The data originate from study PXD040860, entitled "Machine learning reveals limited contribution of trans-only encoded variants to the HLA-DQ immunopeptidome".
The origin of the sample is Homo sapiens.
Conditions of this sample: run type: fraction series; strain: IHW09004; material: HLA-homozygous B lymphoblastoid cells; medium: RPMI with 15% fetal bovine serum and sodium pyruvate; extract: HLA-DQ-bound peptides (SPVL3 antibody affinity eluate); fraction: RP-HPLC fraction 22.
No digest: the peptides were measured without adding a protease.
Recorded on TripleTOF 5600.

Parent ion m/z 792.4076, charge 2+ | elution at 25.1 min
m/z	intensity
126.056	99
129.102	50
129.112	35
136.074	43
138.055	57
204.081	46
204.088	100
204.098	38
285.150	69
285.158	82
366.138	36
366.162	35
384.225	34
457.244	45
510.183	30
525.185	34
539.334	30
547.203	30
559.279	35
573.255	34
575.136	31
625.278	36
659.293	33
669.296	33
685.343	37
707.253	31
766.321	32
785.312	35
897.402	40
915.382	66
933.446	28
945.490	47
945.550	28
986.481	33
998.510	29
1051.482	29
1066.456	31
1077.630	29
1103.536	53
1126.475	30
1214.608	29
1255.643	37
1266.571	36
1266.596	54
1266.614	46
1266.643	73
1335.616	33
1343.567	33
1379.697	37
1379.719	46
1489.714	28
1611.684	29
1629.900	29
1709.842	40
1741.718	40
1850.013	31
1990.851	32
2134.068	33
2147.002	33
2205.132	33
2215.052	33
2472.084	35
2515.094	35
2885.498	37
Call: AVNVVDFDDKYIVS (prob. 90%)
Modifications: none; Monoisotopic mass: 1582.7879 Da; Error: +8.1 ppm; Backbone bonds with an ion: 6 of 13; Order not fixed by the main ion series: A1-N3, V5-D6, F7-K10, V13-S14
Peak annotations:
Y immonium 136.074
b3 285.158
b4 384.225
b11-NH3++ 625.278
y8 986.481
b10 1103.536
b11 1266.596
b12 1379.697